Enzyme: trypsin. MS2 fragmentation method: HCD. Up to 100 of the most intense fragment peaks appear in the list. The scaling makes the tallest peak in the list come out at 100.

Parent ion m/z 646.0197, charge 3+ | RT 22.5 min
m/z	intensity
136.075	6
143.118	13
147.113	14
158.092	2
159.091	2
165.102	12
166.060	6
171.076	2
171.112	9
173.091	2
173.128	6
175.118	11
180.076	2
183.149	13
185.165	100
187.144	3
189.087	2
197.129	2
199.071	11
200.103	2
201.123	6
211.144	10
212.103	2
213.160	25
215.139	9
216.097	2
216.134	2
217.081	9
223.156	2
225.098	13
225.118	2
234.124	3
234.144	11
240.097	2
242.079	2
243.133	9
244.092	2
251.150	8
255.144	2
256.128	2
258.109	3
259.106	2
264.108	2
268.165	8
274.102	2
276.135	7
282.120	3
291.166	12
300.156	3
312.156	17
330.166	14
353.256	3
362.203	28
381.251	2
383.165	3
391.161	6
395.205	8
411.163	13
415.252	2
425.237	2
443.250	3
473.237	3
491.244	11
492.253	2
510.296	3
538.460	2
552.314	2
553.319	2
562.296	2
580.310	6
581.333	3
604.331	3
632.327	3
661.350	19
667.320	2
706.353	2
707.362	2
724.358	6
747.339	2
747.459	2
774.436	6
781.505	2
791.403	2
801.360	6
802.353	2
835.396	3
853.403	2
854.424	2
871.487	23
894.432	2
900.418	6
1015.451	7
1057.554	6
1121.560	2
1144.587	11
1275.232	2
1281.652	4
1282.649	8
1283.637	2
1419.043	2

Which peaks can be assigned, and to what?
y(1) 147.113
y(2) 234.144
y(3) 291.166
y(4) 362.203
y(5) 491.244
y(6) 604.331
y(7) 661.350
y(8) 774.436
y(9) 871.487
y(11) 1057.554
y(12) 1144.587
y(13) 1281.652
b(2) 213.160
y(2)-18 216.134
y(4)-17^2 173.091
y(5)-18 473.237
y(10)-17^2 492.253
y(13)-18^2 632.327
a(2) 185.165
int(LG-28) 143.118
int(LG) 171.112
int(SL-28) 173.128
int(PL-28) 183.149
int(ES-28) 189.087
int(ES-18) 199.071
int(SL) 201.123
int(PL) 211.144
int(IE-28) 215.139
int(AGS) 216.097
int(ES) 217.081
int(IH-28) 223.156
int(HS) 225.098
int(EAG-18) 240.097
int(IE) 243.133
int(IH) 251.150
int(EAG) 258.109
int(HSG-18) 264.108
int(PLG) 268.165
int(SGE) 274.102
int(HSG) 282.120
int(GLE) 300.156
int(IES-18) 312.156
int(IES) 330.166
int(PLGL) 381.251
int(IHSG) 395.205
int(HSGE) 411.163
int(IESL) 443.250
int(PLGLE) 510.296
int(PLGLEA) 581.333

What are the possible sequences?
VIESLIHSGEPLGLEAGSK
Probability correct: 99%
Alternative assignments: none

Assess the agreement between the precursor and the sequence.
Calculated m/z: 646.0177; error: +3.1 ppm.